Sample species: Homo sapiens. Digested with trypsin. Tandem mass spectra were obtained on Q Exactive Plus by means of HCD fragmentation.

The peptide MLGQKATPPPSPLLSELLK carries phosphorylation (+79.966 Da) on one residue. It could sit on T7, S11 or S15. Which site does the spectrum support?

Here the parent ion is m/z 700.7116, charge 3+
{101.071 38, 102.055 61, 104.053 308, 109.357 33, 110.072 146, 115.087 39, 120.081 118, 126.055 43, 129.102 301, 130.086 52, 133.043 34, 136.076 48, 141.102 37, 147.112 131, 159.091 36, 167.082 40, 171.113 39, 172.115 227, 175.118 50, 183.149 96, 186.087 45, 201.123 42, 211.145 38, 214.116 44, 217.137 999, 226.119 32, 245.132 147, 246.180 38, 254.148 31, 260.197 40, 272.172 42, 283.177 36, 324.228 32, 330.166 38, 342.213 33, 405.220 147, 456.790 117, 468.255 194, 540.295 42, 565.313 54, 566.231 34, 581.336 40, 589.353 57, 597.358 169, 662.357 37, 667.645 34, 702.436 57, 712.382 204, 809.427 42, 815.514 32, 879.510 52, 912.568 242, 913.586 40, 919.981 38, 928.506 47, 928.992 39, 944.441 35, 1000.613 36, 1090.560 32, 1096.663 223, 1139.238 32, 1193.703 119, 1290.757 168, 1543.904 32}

Ion evidence (y11 2+ at 597.358, y10 at 1096.663 and y12 at 1290.757) fits T7, not S11. y11 2+ at 597.358, y8 at 912.568 and y10 at 1096.663: consistent with T7, not with S15. Position of the modification: T7. Written out: MLGQKAT[Phospho]PPPSPLLSELLK.

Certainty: 99%
Ion assignments:
ion	m/z
imm. Q	101.071
imm. E	102.055
imm. M	104.053
y1-H2O	129.102
y1-NH3	130.086
y1	147.112
int(LG)	171.113
int(PL-CO)	183.149
int(GQ)	186.087
int(LS)	201.123
int(PL)	211.145
a2	217.137
b2	245.132
y2	260.197
int(PLL)	324.228
int(LSE)	330.166
b8-H3PO4 2+	405.220
y8 2+	456.790
b5-H2O	540.295
y5	589.353
y11 2+	597.358
y6	702.436
b7-H3PO4	712.382
b8-H3PO4	809.427
y7	815.514
y17-H3PO4 2+	879.510
y8	912.568
y17-NH3 2+	919.981
y17 2+	928.506
b11-H3PO4	1090.560
y10	1096.663
y11	1193.703
y12	1290.757